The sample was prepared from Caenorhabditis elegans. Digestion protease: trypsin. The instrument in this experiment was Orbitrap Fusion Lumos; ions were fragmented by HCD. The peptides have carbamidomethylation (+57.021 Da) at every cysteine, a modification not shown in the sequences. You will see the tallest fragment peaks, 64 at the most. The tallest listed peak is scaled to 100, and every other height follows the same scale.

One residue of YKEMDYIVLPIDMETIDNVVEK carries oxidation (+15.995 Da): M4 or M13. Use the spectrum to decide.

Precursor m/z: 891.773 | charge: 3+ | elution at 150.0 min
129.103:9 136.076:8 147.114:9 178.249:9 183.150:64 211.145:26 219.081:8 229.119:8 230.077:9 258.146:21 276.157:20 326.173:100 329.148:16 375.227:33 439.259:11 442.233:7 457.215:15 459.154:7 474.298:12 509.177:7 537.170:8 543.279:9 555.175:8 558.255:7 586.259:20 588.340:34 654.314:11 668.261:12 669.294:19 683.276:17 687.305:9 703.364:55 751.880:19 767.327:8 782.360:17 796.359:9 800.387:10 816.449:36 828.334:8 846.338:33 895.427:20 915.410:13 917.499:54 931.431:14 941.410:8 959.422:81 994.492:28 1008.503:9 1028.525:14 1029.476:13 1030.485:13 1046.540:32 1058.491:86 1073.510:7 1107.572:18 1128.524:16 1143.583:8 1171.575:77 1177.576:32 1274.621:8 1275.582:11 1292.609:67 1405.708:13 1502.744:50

Localized to M4: YKEM[+15.9949]DYIVLPIDMETIDNVVEK. b7 at 959.422, b8 at 1058.491 and b9 at 1171.575 can be explained by M4 but not by M13.

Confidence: high
Ions assigned: 147.11 [y1]; 276.16 [y2]; 375.23 [y3]; 474.30 [y4]; 588.34 [y5]; 703.36 [y6]; 816.45 [y7]; 917.50 [y8]; 1046.54 [y9]; 1177.58 [y10]; 1292.61 [y11]; 1405.71 [y12]; 1502.74 [y13]; 751.88 [y13 2+]; 683.28 [b5]; 846.34 [b6]; 959.42 [b7]; 1058.49 [b8]; 1171.58 [b9]; 129.10 [y1-H2O]; 258.15 [y2-H2O]; 1028.53 [y9-H2O]; 1275.58 [y11-NH3]; 828.33 [b6-H2O]; 895.43 [b7-CH4SO]; 941.41 [b7-H2O]; 994.49 [b8-CH4SO]; 1107.57 [b9-CH4SO]; 931.43 [a7]; 1143.58 [a9]; 183.15 [internal LP-CO]; 211.15 [internal LP]; 229.12 [internal ID]; 230.08 [internal DN]; 326.17 [internal PID]; 329.15 [internal DNV]; 439.26 [internal LPID]; 442.23 [internal IDNV]; 457.22 [internal PIDM]; 555.18 [internal EM[+15.9949]DY]; 586.26 [internal PIDME]; 687.31 [internal PIDMET]; 136.08 [Y immonium]